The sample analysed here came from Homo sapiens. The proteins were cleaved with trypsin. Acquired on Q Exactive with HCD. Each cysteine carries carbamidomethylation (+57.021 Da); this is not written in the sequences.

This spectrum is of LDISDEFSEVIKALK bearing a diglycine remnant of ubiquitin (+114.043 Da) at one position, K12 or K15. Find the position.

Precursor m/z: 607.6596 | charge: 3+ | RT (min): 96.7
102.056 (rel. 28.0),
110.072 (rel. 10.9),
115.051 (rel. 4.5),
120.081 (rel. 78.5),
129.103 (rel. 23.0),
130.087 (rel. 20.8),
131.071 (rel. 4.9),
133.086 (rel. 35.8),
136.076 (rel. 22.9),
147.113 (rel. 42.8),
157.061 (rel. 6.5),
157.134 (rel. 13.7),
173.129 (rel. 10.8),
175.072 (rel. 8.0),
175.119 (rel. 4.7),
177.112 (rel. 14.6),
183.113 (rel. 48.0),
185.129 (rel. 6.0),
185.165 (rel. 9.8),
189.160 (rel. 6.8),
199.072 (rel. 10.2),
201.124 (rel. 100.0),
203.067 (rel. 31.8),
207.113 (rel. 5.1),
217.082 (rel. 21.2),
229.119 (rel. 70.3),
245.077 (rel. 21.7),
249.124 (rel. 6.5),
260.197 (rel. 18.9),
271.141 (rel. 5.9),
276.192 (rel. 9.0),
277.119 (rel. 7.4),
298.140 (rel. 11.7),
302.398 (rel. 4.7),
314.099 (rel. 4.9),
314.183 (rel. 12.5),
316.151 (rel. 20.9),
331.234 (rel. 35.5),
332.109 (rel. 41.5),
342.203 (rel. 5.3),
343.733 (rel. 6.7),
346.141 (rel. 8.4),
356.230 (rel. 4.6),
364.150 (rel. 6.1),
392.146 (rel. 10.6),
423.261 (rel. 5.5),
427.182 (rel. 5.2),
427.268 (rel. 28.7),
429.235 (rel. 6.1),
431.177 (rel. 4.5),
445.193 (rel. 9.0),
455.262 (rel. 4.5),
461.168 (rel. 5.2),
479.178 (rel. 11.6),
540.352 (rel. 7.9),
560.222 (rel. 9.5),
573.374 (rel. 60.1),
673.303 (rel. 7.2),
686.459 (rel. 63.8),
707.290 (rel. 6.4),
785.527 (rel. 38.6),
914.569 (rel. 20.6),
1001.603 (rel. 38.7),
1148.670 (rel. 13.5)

The modified site is K12, giving LDISDEFSEVIK(+114.04)ALK. Looking at y1 at 147.113, y2 at 260.197 and y3 at 331.234, the match is with K12, not with K15.

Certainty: confident
Fragment annotation: 147.113 y1 | 260.197 y2 | 331.234 y3 | 573.374 y4 | 686.459 y5 | 343.733 y5(2+) | 785.527 y6 | 914.569 y7 | 1001.603 y8 | 1148.670 y9 | 229.119 b2 | 342.203 b3 | 429.235 b4 | 673.303 b6 | 129.103 y1-H2O | 130.087 y1-NH3 | 201.124 a2 | 157.134 int AL-CO | 175.072 int SD-CO | 185.129 int AL | 199.072 int SE-H2O | 203.067 int SD | 217.082 int SE | 245.077 int DE | 249.124 int EF-CO | 277.119 int EF | 298.140 int DIS-H2O | 314.099 int SDE-H2O | 314.183 int K(+114.04)A | 316.151 int DIS | 332.109 int SDE | 346.141 int EFS-H2O | 356.230 int IK(+114.04) | 364.150 int EFS | 392.146 int DEF | 427.268 int IK(+114.04)A | 431.177 int DISD | 445.193 int ISDE | 479.178 int SDEF | 540.352 int IK(+114.04)AL | 102.056 imm E | 120.081 imm F